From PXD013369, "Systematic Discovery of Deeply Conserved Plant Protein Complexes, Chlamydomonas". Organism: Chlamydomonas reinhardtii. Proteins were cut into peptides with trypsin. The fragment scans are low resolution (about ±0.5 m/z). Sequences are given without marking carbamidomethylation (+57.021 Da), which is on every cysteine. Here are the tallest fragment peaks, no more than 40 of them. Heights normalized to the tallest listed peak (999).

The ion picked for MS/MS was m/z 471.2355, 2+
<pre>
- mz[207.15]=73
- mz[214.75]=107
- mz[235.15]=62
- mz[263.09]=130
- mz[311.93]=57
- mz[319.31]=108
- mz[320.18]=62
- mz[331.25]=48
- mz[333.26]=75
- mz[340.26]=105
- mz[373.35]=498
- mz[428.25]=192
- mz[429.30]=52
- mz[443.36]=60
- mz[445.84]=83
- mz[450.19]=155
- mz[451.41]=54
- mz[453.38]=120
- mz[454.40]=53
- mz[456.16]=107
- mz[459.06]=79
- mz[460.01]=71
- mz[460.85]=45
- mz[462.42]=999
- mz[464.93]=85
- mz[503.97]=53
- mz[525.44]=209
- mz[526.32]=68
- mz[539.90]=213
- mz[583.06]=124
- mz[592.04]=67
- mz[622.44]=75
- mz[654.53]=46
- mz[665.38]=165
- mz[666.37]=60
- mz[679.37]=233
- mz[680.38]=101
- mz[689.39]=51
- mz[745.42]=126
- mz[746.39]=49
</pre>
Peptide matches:
1) FDGPPPPSK, probability 0.99
Mods: none
Molecular formula: C44H64N10O13
Precursor mass error: -9.5 ppm
Cleavages seen: 5 of 8
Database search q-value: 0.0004
Protein match: Uncharacterized protein (CHLRE_16g688050v5, A0A2K3CUK8)
Position in protein: 235-243
Species: Chlamydomonas reinhardtii
Measured neutral mass: 940.456 Da
Residues the ladder does not order: F1-D2, P7-K9
Labelled peaks: 214.75 (y4^2+), 235.15 (a2), 263.09 (b2), 331.25 (y3), 340.26 (y7^2+), 428.25 (y4), 429.30 (y4 iso1), 462.42 (precursor-H2O^2+), 525.44 (y5), 526.32 (y5 iso1), 622.44 (y6), 679.37 (y7), 680.38 (y7 iso1)